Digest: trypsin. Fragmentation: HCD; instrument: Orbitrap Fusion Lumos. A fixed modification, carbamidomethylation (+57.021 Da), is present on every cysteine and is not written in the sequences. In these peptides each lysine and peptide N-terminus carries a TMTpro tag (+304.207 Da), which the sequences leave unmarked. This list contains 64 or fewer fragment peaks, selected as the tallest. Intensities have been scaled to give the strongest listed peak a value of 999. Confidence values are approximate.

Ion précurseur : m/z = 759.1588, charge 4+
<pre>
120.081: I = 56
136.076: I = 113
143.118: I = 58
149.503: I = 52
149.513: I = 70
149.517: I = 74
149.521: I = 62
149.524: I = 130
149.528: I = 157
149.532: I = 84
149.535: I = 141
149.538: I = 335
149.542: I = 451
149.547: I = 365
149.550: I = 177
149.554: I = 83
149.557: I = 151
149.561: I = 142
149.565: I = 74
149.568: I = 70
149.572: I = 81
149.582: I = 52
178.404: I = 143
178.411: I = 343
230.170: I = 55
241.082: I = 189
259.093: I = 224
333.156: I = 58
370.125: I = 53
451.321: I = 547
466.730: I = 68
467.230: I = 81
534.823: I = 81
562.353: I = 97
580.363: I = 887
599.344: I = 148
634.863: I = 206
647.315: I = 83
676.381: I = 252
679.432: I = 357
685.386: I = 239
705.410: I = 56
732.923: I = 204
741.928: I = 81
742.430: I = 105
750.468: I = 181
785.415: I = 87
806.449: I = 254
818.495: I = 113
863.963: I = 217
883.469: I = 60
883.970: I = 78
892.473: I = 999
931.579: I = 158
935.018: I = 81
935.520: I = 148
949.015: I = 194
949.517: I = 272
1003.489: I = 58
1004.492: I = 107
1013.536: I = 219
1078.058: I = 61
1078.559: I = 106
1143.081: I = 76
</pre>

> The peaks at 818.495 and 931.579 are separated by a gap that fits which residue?
The separation is 113.084, consistent with leucine or isoleucine (L/I) at residue mass 113.084.

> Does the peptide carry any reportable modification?
No, none.

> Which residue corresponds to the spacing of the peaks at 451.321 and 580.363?
The interval measures 129.042 and matches glutamate (E), residue mass 129.043.

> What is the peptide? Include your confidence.
DATLLIHEATLEDGLEEEAVEK
Estimated confidence: 99%

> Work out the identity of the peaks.
int(EE-H2O) (241.082), int(EE) (259.093), y1 (451.321), b7^2+ (534.823), y2-H2O (562.353), y2 (580.363), b8^2+ (599.344), b9^2+ (634.863), b10-H2O^2+ (676.381), y3 (679.432), b10^2+ (685.386), b4 (705.410), b11-H2O^2+ (732.923), b11^2+ (741.928), b11^2+ isotope (742.430), y4 (750.468), b12^2+ (806.449), b5 (818.495), b13^2+ (863.963), b14^2+ (892.473), b6 (931.579), b15^2+ (949.015), b15^2+ isotope (949.517), b16^2+ (1013.536), b17^2+ (1078.058), b17^2+ isotope (1078.559)